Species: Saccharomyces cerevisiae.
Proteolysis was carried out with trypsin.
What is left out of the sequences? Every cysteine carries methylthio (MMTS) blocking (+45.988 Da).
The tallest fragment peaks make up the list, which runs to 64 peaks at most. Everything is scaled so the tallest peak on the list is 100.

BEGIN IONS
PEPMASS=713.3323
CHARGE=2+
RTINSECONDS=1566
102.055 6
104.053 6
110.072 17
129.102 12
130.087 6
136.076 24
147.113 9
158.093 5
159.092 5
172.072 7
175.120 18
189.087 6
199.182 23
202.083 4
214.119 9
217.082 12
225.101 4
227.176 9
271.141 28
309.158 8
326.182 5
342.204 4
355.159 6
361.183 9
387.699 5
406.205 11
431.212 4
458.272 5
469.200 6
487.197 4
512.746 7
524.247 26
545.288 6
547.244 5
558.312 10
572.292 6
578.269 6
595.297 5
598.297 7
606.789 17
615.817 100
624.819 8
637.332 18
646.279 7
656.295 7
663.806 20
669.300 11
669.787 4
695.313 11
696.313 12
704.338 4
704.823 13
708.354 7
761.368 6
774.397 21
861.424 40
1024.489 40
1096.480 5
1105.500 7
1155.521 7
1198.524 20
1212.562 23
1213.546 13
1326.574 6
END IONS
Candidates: {"VNGMYSHIYGER": "firm"}
Modifications: none
Monoisotopic mass: 1424.6507 Da
Precursor mass error: -0.4 ppm
Bonds covered: 10 of 11
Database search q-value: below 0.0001
From protein: Protein YIM1 (YIM1, P28625)
Location: 95-106
Organism: Saccharomyces cerevisiae
Residues the ladder does not order: G10-E11
Annotation: [(102.055, "imm. E"), (104.053, "imm. M"), (110.072, "imm. H"), (136.076, "imm. Y"), (158.093, "y1-NH3"), (172.072, "int. NG"), (175.120, "y1"), (214.119, "b2"), (225.101, "int. SH"), (271.141, "b3"), (361.183, "y3"), (387.699, "y6²⁺"), (431.212, "y7²⁺"), (512.746, "y8²⁺"), (524.247, "y4"), (578.269, "y9²⁺"), (637.332, "y5"), (663.806, "y11²⁺"), (704.338, "prec-H2O²⁺"), (704.823, "prec-NH3²⁺"), (774.397, "y6"), (861.424, "y7"), (1024.489, "y8"), (1155.521, "y9"), (1212.562, "y10"), (1326.574, "y11")]